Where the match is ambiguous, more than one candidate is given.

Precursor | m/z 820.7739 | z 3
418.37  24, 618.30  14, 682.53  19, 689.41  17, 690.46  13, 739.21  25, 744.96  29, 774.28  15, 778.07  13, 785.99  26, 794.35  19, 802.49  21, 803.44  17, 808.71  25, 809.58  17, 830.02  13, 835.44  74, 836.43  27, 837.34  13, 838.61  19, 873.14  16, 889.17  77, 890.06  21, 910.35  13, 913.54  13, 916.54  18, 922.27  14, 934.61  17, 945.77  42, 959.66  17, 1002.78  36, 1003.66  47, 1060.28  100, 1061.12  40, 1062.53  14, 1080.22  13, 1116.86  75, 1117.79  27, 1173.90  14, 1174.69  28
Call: IDINDLTQALSTLQVPQTPGHAK, 99%
Molecular formula: C107H178N30O36
Precursor mass error: -0.9 ppm
Share of listed intensity explained: 54%
Cleavages seen: 11 of 22
Species: Magallana gigas
Measured neutral mass: 2459.300 Da
Stretches of unproven order: I1-D2, A9-L10, S11-L13, P16-K23
Peak labels: 418.37 y8++, 682.53 y13++, 744.96 y21+++, 835.44 y8, 836.43 y8 13C, 838.61 y16++, 889.17 y17++, 913.54 b8, 916.54 y9-H2O, 934.61 y9, 945.77 y18++, 1002.78 y19++, 1060.28 y20++, 1062.53 y10, 1116.86 y21++

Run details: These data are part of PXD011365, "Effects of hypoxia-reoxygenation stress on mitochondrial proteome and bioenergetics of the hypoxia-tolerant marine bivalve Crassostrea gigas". This sample is of Magallana gigas origin. Proteins were proteolysed with trypsin. Tandem mass spectra were obtained by CID. Fragment m/z values are accurate only to about 0.5.